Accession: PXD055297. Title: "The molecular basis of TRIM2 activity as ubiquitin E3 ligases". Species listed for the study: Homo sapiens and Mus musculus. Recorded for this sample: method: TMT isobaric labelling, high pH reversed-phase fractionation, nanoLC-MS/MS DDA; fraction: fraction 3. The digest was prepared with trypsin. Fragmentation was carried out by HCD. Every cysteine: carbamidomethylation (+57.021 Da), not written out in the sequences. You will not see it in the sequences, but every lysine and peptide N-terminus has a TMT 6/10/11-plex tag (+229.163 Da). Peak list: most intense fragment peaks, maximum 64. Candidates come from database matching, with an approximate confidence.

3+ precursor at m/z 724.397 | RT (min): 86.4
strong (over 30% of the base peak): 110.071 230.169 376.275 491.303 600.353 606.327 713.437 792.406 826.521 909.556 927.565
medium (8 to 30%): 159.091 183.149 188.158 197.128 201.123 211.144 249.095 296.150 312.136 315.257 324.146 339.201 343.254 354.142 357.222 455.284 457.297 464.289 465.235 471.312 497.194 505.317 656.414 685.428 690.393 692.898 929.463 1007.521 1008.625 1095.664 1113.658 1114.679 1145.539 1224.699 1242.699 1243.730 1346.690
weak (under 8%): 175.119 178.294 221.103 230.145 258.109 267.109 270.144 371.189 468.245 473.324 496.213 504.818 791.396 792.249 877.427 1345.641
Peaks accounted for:
- 110.071: imm(H)
- 159.091: imm(W)
- 201.123: int(TV)
- 230.169: whole tag
- 249.095: int(EH-H2O)
- 258.109: int(QE)
- 267.109: int(EH)
- 296.150: int(HW-CO)
- 315.257: a1
- 324.146: int(HW)
- 343.254: b1
- 354.142: int(SEH)
- 371.189: int(QEL)
- 376.275: y1
- 465.235: y5 2+
- 471.312: b2
- 491.303: y2
- 600.353: b3
- 606.327: y3
- 690.393: b10 2+
- 713.437: b4
- 792.406: y4
- 826.521: b5
- 909.556: b6-H2O
- 927.565: b6
- 929.463: y5
- 1008.625: b7-H2O
- 1095.664: b8-H2O
- 1113.658: b8
- 1145.539: y7
- 1224.699: b9-H2O
- 1242.699: b9
- 1345.641: y9
Candidates:
1. LQELLTVSEHWDDK (prob. 0.99)
Theoretical neutral mass: 2170.1676 Da | Bonds covered: 13 of 13 | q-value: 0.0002 | Order not fixed by the main ion series: none